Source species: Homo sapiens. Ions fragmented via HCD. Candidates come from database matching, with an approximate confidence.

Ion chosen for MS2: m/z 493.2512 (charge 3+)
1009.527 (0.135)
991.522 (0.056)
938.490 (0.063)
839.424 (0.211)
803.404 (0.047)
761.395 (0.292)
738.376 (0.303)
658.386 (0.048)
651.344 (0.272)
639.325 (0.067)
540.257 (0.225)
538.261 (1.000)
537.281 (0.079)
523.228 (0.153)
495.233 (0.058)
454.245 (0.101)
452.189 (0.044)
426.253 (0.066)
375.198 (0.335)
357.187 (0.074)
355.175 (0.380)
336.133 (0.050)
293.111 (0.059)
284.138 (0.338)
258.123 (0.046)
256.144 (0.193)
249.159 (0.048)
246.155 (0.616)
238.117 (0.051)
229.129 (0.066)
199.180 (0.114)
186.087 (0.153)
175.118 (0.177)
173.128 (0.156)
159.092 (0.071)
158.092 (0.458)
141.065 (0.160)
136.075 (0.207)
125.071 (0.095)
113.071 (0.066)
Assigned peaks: y1 = 175.118; y2 = 246.155; y3 = 375.198; y4 = 538.261; y5 = 651.344; y6 = 738.376; y7 = 839.424; y8 = 938.490; y9 = 1009.527; b2 = 186.087; b5 = 540.257; b6 = 639.325; y2-NH3 = 229.129; y3-H2O = 357.187; y9-H2O = 991.522; b4-NH3 = 452.189; b5-NH3 = 523.228; a2 = 158.092; internal PW-CO = 256.144; internal WA = 258.123; internal PW = 284.138; internal YE = 293.111; internal APW = 355.175; internal PWAV = 454.245; immonium Y = 136.075; immonium W = 159.092
First choice: NAPWAVTSLYEAR
Estimated probability: 0.99
Modified residues: none
Formula: C67H100N18O20
Monoisotopic mass: 1476.7361 Da
Mass error: -2.9 ppm
Intensity explained: 81%
Cleavages seen: 10 of 12
Protein match: Cholinesterase (BCHE, P06276)
Protein positions: 256-268
Order not fixed by the main ion series: N1-A2, P3-W4